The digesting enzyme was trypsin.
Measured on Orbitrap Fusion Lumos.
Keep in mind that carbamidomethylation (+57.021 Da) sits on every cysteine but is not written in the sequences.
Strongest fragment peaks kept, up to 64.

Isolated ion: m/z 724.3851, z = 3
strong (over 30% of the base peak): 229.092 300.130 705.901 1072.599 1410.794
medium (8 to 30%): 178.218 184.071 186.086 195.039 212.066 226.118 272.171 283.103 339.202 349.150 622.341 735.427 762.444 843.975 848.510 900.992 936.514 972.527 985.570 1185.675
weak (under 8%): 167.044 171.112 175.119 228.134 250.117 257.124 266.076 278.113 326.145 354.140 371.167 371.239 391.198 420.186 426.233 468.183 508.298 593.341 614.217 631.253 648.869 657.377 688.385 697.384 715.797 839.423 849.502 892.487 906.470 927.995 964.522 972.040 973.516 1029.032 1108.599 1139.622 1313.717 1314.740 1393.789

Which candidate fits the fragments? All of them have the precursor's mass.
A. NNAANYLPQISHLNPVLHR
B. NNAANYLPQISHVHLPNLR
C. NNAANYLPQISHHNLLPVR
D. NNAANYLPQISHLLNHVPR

D (NNAANYLPQISHLLNHVPR).

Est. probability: 0.99
Explained peaks: 175.119 = y_1+; 186.086 = internal NA; 212.066 = b_2-NH3+; 226.118 = internal PQ; 228.134 = internal LN; 229.092 = b_2+; 250.117 = internal NY-CO; 257.124 = internal NAA; 272.171 = y_2+; 278.113 = internal NY; 283.103 = b_3-NH3+; 300.130 = b_3+; 339.202 = internal LPQ; 349.150 = internal ANY; 354.140 = b_4-NH3+; 371.167 = b_4+; 371.239 = y_3+; 391.198 = internal NYL; 420.186 = internal AANY; 426.233 = internal PQIS; 468.183 = b_5-NH3+; 508.298 = y_4+; 593.341 = y_10++; 622.341 = y_5+; 631.253 = b_6-NH3+; 648.869 = y_11-NH3++; 657.377 = y_11++; 697.384 = y_12-NH3++; 705.901 = y_12++; 735.427 = y_6+; 762.444 = y_13++; 843.975 = y_14++; 848.510 = y_7+; 892.487 = y_15-NH3++; 900.992 = y_15++; 927.995 = y_16-NH3++; 936.514 = y_16++; 972.040 = y_17++; 985.570 = y_8+; 1072.599 = y_9+; 1185.675 = y_10+; 1410.794 = y_12+